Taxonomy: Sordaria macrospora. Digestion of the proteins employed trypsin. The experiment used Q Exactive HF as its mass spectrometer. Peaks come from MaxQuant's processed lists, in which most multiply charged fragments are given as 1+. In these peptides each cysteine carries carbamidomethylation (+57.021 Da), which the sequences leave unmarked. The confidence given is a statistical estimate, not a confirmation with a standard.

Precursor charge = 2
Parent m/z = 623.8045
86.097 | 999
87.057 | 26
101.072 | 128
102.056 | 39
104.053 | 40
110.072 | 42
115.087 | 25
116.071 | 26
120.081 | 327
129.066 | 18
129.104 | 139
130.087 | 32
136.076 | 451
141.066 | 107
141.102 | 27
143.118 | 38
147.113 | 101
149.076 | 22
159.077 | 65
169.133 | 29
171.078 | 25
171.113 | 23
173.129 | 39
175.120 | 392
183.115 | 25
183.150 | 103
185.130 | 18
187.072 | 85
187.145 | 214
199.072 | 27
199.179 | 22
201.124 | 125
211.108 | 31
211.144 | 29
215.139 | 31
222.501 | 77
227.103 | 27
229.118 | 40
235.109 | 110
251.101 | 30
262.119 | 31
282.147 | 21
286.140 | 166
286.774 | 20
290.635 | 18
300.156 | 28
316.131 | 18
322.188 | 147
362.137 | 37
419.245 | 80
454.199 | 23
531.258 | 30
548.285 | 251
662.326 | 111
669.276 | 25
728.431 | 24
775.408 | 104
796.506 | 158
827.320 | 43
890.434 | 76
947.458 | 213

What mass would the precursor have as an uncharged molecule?
1245.594 Da, which is the difference m/z − 1.00728 multiplied by 2.

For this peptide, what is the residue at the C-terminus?
Arginine, R.

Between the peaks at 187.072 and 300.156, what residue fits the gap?
It works out to 113.084, which fits leucine or isoleucine (L/I) (residue mass 113.084).

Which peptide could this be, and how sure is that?
ADLGDLNPEFR (confidence 0.99)

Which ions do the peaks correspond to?
L/I immonium: 86.097
N immonium: 87.057
E immonium: 102.056
F immonium: 120.081
int LG-CO: 143.118
a2: 159.077
int LG: 171.113
y1: 175.120
b2: 187.072
int DL-CO: 201.124
int PE: 227.103
int DL: 229.118
b3-H2O: 282.147
int DLG: 286.140
b3: 300.156
y2: 322.188
b5-H2O: 454.199
y4-NH3: 531.258
y4: 548.285
y5: 662.326
y6: 775.408
y7: 890.434
y8: 947.458

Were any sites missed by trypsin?
Zero.

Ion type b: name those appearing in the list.
b2 and b3.

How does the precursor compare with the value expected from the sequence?
The calculated m/z is 623.8068, so the error is -3.6 ppm.